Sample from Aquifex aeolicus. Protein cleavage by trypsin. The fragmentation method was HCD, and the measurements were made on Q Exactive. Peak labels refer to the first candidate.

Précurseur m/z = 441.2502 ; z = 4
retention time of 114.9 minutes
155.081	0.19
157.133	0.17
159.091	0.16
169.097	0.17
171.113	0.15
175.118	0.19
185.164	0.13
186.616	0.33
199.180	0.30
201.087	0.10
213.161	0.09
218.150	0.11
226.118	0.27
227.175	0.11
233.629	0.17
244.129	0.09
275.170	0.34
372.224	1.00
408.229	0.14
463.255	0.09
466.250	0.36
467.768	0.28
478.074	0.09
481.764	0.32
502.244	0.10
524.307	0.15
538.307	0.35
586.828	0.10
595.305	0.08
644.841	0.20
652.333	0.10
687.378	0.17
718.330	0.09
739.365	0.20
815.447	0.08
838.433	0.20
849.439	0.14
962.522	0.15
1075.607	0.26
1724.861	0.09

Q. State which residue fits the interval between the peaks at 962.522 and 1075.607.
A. The gap equals 113.085 and corresponds to leucine or isoleucine (L/I), which has a residue mass of 113.084.

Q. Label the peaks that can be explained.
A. 218.150 -> y2 +AK, 275.170 -> y3 +G, 372.224 -> y4 +P, 186.616 -> y4++, 687.378 -> y7 +PAF, 227.175 -> b2 +II, 815.447 -> b7, 408.229 -> b7++, 962.522 -> b8 +F, 481.764 -> b8++, 1075.607 -> b9 +L, 538.307 -> b9++, 586.828 -> b10++ +P, 199.180 -> a2, 155.081 -> int(PG), 169.097 -> int(PA), 226.118 -> int(PGA)

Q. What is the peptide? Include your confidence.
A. IINIHHSFLPAFPGAK
Confidence: 99%

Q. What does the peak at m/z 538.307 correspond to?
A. Ion b9++ is the peak at m/z 538.307: the first 9 residues (IINIHHSFL), charge 2+.

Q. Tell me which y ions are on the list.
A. y2, y3, y4 and y7.

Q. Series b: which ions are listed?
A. b2, b7, b8, b9 and b10.